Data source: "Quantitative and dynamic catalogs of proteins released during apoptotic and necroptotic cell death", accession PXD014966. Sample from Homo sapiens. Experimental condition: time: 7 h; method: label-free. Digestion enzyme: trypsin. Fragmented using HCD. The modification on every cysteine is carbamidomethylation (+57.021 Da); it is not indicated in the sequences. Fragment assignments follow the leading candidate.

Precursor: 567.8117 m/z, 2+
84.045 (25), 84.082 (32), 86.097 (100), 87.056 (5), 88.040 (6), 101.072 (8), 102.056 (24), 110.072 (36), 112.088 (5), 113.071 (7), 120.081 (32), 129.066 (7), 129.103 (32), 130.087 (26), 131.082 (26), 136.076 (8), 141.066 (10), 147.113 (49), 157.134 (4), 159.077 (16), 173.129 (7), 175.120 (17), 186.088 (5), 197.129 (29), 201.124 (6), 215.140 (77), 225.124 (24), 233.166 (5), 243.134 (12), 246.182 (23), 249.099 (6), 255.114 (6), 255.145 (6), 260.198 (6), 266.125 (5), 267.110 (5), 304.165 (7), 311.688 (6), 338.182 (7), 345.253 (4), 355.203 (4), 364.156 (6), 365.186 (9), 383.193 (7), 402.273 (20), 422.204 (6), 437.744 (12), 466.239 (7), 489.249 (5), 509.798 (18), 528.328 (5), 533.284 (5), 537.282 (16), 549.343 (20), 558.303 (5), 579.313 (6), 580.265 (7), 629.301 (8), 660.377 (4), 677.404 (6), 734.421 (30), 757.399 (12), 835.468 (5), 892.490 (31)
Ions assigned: 147.113 = y1 +K, 246.182 = y2 +V, 345.253 = y3 +V, 402.273 = y4 +G, 549.343 = y5 +F, 677.404 = y6 +Q, 734.421 = y7 +G, 835.468 = y8 +T, 892.490 = y9 +G, 243.134 = b2 +EL, 129.103 = y1-H2O, 130.087 = y1-NH3, 660.377 = y6-NH3, 437.744 = y9-H2O++, 225.124 = b2-H2O, 383.193 = b4-H2O, 102.056 = a1, 215.140 = a2, 131.082 = int. GT-CO, 141.066 = int. GT-H2O, 159.077 = int. GT, 186.088 = int. GQ, 304.165 = int. FGV, 84.045 = imm(E-H2O), 84.082 = imm(K-NH3), 86.097 = imm(L/I), 101.072 = imm(Q), 120.081 = imm(F)
Proposed peptide: ELGTGQFGVVK
Confidence in the match: 0.99
Modifications: none; Formula: C51H83N13O16; Error: +0.7 ppm; Matched intensity: 69%; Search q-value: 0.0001; Source protein: Tyrosine-protein kinase BTK (BTK, Q06187); Residues: 407-417; Precursor neutral mass: 1133.609 Da; Residues whose order the peaks leave open: E1-L2